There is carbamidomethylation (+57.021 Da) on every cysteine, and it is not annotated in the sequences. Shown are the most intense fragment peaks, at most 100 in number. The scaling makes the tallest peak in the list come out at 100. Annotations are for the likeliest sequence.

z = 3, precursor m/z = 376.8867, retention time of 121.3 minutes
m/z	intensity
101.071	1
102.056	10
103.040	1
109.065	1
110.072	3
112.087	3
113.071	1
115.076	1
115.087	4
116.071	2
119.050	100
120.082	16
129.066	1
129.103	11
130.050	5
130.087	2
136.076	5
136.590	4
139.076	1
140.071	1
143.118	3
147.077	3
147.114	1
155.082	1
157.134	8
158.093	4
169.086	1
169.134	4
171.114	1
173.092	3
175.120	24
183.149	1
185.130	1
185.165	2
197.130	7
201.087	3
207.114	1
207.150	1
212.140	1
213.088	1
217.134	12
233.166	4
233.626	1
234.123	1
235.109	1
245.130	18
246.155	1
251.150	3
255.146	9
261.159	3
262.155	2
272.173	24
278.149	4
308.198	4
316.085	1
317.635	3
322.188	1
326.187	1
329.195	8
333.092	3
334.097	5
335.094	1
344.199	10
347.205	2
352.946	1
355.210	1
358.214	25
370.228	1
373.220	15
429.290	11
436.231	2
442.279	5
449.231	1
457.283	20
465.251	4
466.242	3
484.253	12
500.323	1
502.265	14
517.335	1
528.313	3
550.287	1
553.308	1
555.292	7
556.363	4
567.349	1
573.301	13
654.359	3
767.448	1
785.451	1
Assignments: 175.120 (y1 +R), 272.173 (y2 +P), 136.590 (y2++), 373.220 (y3 +T), 502.265 (y4 +E), 573.301 (y5 +A), 785.451 (y7 +LV), 197.130 (b2 +VP), 344.199 (b3 +F), 457.283 (b4 +L), 158.093 (y1-NH3), 255.146 (y2-NH3), 355.210 (y3-H2O), 484.253 (y4-H2O), 555.292 (y5-H2O), 278.149 (y5-H2O++), 654.359 (y6-H2O), 767.448 (y7-H2O), 326.187 (b3-H2O), 169.134 (a2), 429.290 (a4), 358.214 (internal PFL), 102.056 (imm. E), 112.087 (imm. R-NH3), 120.082 (imm. F)
Match: VPFLVAETPR (firm)
PTMs: none
Molecular formula: C53H85N13O14
Precursor mass error: +3.9 ppm
Share of listed intensity explained: 46%
Backbone bonds with an ion: 8 of 9
Neutral mass: 1127.638 Da
Order taken from the database: V1-P2

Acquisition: Organism(s): Homo sapiens. Experimental condition: material: colorectal tissue, microdissected cells (FFPE); clinical group: cancer. Protease: trypsin. Fragmentation: HCD.